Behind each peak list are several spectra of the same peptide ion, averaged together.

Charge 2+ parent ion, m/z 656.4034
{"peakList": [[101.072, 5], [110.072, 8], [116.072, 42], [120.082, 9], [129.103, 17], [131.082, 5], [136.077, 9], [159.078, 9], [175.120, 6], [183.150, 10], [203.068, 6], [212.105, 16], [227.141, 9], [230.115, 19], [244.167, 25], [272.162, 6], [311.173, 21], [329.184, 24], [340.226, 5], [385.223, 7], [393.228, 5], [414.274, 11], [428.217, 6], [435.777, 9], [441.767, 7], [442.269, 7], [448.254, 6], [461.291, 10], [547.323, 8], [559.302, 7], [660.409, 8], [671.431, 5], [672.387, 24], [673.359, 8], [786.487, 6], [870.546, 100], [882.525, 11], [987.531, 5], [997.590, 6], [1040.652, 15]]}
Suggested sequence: SALGLPLLVSVSR
Estimated probability: 0.99
Close rivals: none close
Mods: none
Share of listed intensity explained: 50%
Backbone bonds with an ion: 8 of 12
Order taken from the database: S1-A2, P6-L7, S10-S12
Marked peaks: [(175.120, "y1"), (448.254, "y4"), (547.323, "y5"), (660.409, "y6"), (870.546, "y8"), (435.777, "y8^2"), (1040.652, "y10"), (159.078, "b2"), (272.162, "b3"), (329.184, "b4"), (442.269, "b5"), (311.173, "b4-18"), (131.082, "a2"), (244.167, "a3"), (414.274, "a5")]

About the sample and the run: Species of origin: Escherichia coli. Precursor fragmentation: HCD.